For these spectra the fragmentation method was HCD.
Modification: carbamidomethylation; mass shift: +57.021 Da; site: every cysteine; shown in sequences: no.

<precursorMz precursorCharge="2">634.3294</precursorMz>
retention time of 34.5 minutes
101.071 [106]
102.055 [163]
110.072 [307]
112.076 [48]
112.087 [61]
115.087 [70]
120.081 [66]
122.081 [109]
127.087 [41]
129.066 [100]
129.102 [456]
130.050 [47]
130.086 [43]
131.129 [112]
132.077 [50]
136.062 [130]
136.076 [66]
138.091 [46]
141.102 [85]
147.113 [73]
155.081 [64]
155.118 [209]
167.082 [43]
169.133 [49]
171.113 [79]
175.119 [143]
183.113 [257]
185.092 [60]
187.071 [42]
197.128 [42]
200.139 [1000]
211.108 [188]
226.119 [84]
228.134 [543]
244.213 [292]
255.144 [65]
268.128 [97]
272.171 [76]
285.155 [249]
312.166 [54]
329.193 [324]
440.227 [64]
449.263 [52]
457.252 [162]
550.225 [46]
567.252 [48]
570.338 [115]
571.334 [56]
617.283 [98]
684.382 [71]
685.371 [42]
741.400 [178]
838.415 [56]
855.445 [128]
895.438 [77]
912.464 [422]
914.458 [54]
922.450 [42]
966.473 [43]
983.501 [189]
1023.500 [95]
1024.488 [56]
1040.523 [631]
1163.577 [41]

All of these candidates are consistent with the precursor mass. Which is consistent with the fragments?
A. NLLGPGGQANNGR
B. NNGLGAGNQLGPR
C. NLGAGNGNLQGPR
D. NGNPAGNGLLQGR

C.

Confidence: confident
Identified fragments:
- y1 +R, 175.119
- y2 +P, 272.171
- y3 +G, 329.193
- y4 +Q, 457.252
- y5 +L, 570.338
- y6 +N, 684.382
- y7 +G, 741.400
- y8 +N, 855.445
- y9 +G, 912.464
- y10 +A, 983.501
- y11 +G, 1040.523
- b2 +NL, 228.134
- b3 +G, 285.155
- y2-NH3, 255.144
- y3-NH3, 312.166
- y4-NH3, 440.227
- y8-NH3, 838.415
- y9-NH3, 895.438
- y10-NH3, 966.473
- y11-NH3, 1023.500
- b2-NH3, 211.108
- b3-NH3, 268.128
- b7-NH3, 567.252
- a2, 200.139
- int GP-CO, 127.087
- int GA, 129.066
- int GP, 155.081
- int LG, 171.113
- immonium Q, 101.071
- immonium R-NH3, 112.087